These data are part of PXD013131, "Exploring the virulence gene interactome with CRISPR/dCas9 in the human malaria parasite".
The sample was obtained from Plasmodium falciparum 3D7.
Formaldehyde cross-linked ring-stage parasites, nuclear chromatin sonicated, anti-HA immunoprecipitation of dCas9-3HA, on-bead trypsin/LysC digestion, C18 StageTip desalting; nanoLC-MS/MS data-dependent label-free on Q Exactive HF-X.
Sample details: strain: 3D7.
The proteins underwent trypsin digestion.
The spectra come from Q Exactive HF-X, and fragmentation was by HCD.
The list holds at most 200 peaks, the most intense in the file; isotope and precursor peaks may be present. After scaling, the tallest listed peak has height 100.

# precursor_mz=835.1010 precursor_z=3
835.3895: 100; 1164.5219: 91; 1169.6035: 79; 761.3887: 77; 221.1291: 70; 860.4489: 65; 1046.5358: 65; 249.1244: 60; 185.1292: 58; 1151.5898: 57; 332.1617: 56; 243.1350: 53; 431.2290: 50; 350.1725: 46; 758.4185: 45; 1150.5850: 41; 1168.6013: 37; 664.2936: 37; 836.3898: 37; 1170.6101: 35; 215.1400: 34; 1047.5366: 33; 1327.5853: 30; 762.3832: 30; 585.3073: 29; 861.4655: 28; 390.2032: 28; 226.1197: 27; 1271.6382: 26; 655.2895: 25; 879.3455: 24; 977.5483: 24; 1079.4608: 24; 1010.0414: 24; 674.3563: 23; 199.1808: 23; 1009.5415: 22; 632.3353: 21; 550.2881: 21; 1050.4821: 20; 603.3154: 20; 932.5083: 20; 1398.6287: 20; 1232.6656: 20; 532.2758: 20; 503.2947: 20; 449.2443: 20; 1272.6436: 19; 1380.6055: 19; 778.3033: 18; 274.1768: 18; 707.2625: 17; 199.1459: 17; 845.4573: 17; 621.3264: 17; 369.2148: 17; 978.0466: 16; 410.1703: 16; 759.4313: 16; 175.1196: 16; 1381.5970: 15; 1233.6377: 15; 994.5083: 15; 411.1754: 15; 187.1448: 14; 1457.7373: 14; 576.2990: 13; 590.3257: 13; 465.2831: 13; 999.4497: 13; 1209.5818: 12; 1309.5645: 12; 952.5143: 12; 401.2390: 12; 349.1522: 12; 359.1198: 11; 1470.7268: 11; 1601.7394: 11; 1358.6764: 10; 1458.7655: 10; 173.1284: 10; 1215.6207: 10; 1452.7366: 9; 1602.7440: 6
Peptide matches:
1) LEFLASLKNESPQWVEETNIR (confidence 0.99)
PTMs: none | Formula: C112H175N29O36 | Calculated monoisotopic mass: 2502.2755 Da | Error: +2.3 ppm | Protein match: Heterochromatin protein 1 (PF3D7_1220900, Q8I5K4) | Protein positions: 164-184 | Organism: Plasmodium falciparum | Neutral mass: 2502.281 Da | Order not fixed by the main ion series: L1-E2, A5-K8, N9-E10, P12-Q13, E17-I20
Peak labels:
* 761.3887 = y6+
* 860.4489 = y7+
* 1046.5358 = y8+
* 243.1350 = b2+
* 215.1400 = a2+
* 1047.5366 = y8+ isotope
* 390.2032 = b3+
* 1271.6382 = y10+
* 632.3353 = y5+
* 1232.6656 = b11+
* 503.2947 = b4+
* 1272.6436 = y10+ isotope
* 175.1196 = y1+
* 1457.7373 = b13+
* 1601.7394 = y13+
* 1358.6764 = y11+
* 1215.6207 = b11-NH3+
* 1602.7440 = y13+ isotope